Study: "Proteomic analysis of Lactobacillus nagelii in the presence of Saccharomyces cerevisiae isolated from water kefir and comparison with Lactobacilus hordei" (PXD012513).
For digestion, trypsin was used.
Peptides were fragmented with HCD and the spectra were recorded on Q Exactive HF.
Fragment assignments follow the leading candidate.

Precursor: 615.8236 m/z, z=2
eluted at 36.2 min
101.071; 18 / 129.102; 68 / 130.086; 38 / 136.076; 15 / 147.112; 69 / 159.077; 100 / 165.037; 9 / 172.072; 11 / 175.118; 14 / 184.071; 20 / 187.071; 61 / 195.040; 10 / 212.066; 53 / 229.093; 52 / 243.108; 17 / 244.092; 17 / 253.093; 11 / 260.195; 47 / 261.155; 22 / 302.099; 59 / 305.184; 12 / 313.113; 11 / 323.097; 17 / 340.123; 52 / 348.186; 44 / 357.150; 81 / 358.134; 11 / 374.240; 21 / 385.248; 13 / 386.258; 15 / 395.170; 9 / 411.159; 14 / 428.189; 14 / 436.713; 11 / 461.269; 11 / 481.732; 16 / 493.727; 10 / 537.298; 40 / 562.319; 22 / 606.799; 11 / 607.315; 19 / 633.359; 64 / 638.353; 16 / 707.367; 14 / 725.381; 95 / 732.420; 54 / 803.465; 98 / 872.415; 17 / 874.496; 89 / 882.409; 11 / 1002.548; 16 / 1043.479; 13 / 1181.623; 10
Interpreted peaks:
y8	803.465
y9	874.496
b3	357.150
y1	147.112
y1-18	129.102
y6	633.359
y7	732.420
b2-17	212.066
b3-17	340.123
b2	229.093
y3	348.186
y1-17	130.086
y2	261.155
y5	562.319
p-17^2+	607.315
immonium Q	101.071
int NQ	243.108
y10	1002.548
b4-17	411.159
b4	428.189
y4	461.269
Plausible peptides:
#1 NNQAAVATLSNK | high, 99%
PTMs: none | Molecular formula: C50H87N17O19 | Precursor mass error: -3.1 ppm | Bonds covered: 10 of 11 | Species: Liquorilactobacillus hordei | Neutral mass: 1229.633 Da | Residues whose order the peaks leave open: none
Apparently also in the isolation window: DAGNM(ox)STYNLK/2 at m/z 615.28, with b2 187.071, b3 244.092, y2 260.195, b4 358.134, y3 374.240, y4 537.298, y5 638.353, y6 725.381, y7 872.415, y9 1043.479